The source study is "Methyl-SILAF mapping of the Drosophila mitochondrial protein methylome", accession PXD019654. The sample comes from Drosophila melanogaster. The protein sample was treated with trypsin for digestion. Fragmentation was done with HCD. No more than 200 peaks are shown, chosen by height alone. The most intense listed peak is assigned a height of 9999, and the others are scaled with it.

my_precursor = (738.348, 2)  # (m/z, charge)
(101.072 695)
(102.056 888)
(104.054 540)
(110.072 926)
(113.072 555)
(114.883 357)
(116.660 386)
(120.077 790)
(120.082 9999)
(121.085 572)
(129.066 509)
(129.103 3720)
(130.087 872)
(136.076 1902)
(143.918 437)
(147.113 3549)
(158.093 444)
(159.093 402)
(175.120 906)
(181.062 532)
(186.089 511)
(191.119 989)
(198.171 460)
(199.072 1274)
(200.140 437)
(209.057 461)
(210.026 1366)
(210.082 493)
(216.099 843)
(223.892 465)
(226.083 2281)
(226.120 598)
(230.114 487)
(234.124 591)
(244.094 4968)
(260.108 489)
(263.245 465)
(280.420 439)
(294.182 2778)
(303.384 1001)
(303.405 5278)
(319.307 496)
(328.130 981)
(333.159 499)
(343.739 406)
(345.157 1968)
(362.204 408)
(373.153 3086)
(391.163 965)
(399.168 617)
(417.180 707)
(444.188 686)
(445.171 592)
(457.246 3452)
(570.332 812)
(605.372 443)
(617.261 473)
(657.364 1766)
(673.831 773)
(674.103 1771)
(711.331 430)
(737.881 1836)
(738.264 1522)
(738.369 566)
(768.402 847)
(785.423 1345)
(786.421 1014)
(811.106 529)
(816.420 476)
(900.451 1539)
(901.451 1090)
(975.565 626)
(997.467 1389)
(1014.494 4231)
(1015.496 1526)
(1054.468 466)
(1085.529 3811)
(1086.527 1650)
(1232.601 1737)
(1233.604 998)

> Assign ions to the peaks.
147.113 y1, 294.182 y2, 457.246 y3, 570.332 y4, 657.364 y5, 785.423 y6, 900.451 y7, 1014.494 y8, 1085.529 y9, 1232.601 y10, 673.831 y11++, 244.094 b2, 391.163 b3, 129.103 y1-H2O, 130.087 y1-NH3, 768.402 y6-NH3, 997.467 y8-NH3, 226.083 b2-H2O, 373.153 b3-H2O, 444.188 b4-H2O, 445.171 b4-NH3, 102.056 a1, 216.099 a2, 158.093 internal AN-CO, 186.089 internal AN, 333.159 internal NFA, 101.072 Imm-Q, 120.082 Imm-F, 136.076 Imm-Y, 121.085 Imm-F iso1, 786.421 y6 iso1, 901.451 y7 iso1, 1015.496 y8 iso1, 1086.527 y9 iso1, 1233.604 y10 iso1

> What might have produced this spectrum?
* ENFANDQSLYFK (very strong, 99%)

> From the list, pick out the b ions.
b2 and b3.

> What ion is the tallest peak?
The m/z 120.082 peak is Imm-F, meaning the immonium ion of phenylalanine.